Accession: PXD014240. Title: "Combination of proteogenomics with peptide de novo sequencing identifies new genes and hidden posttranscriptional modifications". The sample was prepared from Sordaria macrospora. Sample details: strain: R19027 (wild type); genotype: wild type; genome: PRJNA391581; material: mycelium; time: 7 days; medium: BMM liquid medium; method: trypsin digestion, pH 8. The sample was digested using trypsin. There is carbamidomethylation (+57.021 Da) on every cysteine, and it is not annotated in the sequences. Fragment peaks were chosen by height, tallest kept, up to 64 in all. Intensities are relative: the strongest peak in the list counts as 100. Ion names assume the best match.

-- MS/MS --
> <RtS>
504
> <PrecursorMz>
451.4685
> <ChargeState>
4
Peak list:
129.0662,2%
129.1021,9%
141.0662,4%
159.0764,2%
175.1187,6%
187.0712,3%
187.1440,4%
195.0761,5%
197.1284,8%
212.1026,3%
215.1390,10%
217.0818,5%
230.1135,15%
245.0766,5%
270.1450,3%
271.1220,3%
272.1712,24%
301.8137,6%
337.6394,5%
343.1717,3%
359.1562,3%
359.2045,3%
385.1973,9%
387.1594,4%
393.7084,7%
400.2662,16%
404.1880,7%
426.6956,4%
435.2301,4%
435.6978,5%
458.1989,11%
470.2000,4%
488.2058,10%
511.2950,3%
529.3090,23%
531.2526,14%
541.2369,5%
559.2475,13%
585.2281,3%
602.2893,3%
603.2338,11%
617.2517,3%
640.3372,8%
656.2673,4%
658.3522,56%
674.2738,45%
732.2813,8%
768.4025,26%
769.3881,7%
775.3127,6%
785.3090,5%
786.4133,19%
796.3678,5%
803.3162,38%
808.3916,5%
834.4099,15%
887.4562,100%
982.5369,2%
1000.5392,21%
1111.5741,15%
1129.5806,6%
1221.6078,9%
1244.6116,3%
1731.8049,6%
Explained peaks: 175.12 y1 +R | 272.17 y2 +P | 400.27 y3 +K | 529.31 y4 +E | 658.35 y5 +E | 786.41 y6 +Q | 393.71 y6++ | 887.46 y7 +T | 1000.54 y8 +I | 1129.58 y9 +E | 1244.61 y10 +D | 1731.80 y14 | 187.07 b2 +AD | 343.17 b3 +R | 458.20 b4 +D | 559.25 b5 +T | 674.27 b6 +D | 337.64 b6++ | 803.32 b7 +E | 511.30 y4-H2O | 640.34 y5-H2O | 768.40 y6-H2O | 769.39 y6-NH3 | 385.20 y6-NH3++ | 435.23 y7-H2O++ | 982.54 y8-H2O | 1111.57 y9-H2O | 541.24 b5-H2O | 271.12 b5-H2O++ | 656.27 b6-H2O | 785.31 b7-H2O | 159.08 a2 | 531.25 a5 | 187.14 internal IT-CO | 197.13 internal IT-H2O | 212.10 internal TQ-H2O | 215.14 internal IT | 217.08 internal DT | 230.11 internal TQ | 245.08 internal DE | 359.16 internal TQE | 387.16 internal DRD | 488.21 internal DRDT
Candidates, best first: {"ADRDTDEITQEEKPR": "99%"}
Chemical formula: C72H119N23O31; Calculated mass: 1801.8442 Da; Bonds covered: 14 of 14; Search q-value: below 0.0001; Source protein: RRM domain-containing protein (SMACR_00702, A0A8S8ZWS9); Organism: Sordaria macrospora; Observed mass: 1801.845 Da; Cleavage: one end was not made by the enzyme